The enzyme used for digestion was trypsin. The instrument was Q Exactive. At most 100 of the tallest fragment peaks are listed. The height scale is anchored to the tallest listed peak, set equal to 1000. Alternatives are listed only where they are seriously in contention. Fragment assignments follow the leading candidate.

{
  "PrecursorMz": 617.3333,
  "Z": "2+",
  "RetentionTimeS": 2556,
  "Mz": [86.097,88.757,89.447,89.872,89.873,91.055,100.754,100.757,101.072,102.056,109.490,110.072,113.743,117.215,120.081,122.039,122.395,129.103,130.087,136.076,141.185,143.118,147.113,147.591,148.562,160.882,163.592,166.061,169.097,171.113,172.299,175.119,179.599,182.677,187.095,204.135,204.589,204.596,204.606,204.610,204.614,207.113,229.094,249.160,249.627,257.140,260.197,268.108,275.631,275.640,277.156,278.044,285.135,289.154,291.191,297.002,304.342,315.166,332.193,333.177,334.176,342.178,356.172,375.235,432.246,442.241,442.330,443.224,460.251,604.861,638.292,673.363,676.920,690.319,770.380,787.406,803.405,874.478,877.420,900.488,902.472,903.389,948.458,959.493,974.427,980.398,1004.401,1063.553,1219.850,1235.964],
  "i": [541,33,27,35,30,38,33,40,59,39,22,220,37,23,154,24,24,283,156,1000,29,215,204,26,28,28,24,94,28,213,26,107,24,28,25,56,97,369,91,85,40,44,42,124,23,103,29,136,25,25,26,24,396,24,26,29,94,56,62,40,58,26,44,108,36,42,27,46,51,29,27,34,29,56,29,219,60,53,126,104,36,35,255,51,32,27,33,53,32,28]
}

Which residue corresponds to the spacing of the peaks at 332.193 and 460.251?
The peaks are 128.058 apart, matching glutamine (Q) with residue mass 128.059.

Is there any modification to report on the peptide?
No modifications to list.

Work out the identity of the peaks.
147.113 (y1 +K), 204.135 (y2 +G), 332.193 (y3 +Q), 460.251 (y4 +Q), 673.363 (y6 +NV), 787.406 (y7 +N), 900.488 (y8 +L), 1063.553 (y9 +Y), 171.113 (b2 +VA), 334.176 (b3 +Y), 902.472 (b8), 129.103 (y1-H2O), 130.087 (y1-NH3), 315.166 (y3-NH3), 442.241 (y4-H2O), 443.224 (y4-NH3), 770.380 (y7-NH3), 143.118 (a2), 874.478 (a8), 229.094 (internal NN), 249.160 (internal YL-CO), 277.156 (internal YL), 342.178 (internal LNN), 86.097 (L/I immonium), 101.072 (Q immonium), 136.076 (Y immonium)

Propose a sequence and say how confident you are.
VAYLNNVQQGK, 0.99